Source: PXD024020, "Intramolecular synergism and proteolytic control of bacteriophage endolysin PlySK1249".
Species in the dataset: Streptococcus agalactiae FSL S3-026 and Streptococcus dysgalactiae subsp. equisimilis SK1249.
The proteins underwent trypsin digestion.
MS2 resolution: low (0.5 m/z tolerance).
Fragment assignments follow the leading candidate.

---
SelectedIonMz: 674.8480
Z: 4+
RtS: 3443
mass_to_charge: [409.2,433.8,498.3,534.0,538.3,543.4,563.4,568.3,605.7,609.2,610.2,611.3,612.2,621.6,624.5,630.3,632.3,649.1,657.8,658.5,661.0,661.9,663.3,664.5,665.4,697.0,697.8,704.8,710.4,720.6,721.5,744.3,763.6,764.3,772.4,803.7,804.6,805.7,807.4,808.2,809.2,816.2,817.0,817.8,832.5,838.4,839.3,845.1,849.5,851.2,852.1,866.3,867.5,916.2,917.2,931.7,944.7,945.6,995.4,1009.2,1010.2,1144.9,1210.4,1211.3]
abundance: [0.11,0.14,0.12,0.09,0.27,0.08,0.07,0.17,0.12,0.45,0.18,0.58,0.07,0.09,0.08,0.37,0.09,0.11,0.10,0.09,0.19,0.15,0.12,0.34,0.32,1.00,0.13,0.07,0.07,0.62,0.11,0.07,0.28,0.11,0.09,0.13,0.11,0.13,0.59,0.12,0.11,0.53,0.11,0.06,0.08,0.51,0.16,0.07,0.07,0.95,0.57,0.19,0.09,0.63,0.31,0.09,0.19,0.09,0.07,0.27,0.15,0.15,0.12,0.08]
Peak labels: 409.2 -> y3, 433.8 -> y8 2+, 498.3 -> y9 2+, 534.0 -> y10 2+, 538.3 -> y4, 568.3 -> b17 3+, 609.2 -> y5, 610.2 -> y5 isotope, 611.3 -> b18 3+, 630.3 -> b19 3+, 663.3 -> y6-NH3, 697.0 -> b21 3+, 720.6 -> b22 3+, 763.6 -> b23 3+, 803.7 -> b8 or y15-H2O 2+, 816.2 -> b16 2+, 838.4 -> y24 3+, 849.5 -> y8-NH3, 851.2 -> b25 3+ or b17 2+, 866.3 -> y8, 867.5 -> y8 isotope, 916.2 -> b18 2+, 944.7 -> b19 2+, 995.4 -> y9, 1009.2 -> b20 2+, 1144.9 -> b23 2+, 1210.4 -> b24 2+
Proposed peptide: AIVVLAHVPATSKDDIAEGEAAEMMK
How sure: near certain, 99%
Mods: none | Chemical formula: C116H194N30O39S2 | Theoretical neutral mass: 2695.3561 Da | Precursor error: +2.5 ppm | Intensity explained: 61% | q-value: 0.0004 | Order taken from the database: A1-I2, V3-I16, M25-K26